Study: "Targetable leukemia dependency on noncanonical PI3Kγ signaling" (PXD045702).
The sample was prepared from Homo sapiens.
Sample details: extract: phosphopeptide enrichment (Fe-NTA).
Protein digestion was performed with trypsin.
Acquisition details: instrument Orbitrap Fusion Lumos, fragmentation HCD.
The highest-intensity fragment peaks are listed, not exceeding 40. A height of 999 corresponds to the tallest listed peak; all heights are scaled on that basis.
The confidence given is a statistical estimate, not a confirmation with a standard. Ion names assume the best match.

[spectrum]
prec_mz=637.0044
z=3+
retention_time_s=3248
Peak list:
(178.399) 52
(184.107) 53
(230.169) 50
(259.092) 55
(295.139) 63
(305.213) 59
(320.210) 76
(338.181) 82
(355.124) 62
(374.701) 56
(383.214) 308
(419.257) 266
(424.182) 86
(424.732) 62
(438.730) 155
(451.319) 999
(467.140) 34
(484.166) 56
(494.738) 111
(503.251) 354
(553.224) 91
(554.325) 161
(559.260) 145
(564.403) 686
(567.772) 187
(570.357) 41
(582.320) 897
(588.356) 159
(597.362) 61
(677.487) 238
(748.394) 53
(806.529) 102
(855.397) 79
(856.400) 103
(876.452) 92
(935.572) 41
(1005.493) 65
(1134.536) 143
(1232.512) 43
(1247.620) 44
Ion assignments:
y1 +K[+304.2071] 451.319
y2 +I 564.403
y3 +L 677.487
y4 +E 806.529
y5 +E 935.572
b1 +[+304.2071]-N 419.257
b2 +Y 582.320
b7 1232.512
b4-H3PO4 748.394
b5-H3PO4 876.452
b6-H3PO4 1005.493
b7-H3PO4 1134.536
b8-H3PO4 1247.620
a2 554.325
EE internal 259.092
intact tag 305.213
Likeliest peptide: [+304.2071]-NYPS[+79.9663]QEELIK[+304.2071]
Confidence: almost certain, 99%
Monoisotopic mass: 1907.9891 Da
Bond coverage: 7 of 9
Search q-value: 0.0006
Species: Homo sapiens
Observed mass: 1907.991 Da
Residues the ladder does not order: P3-Q5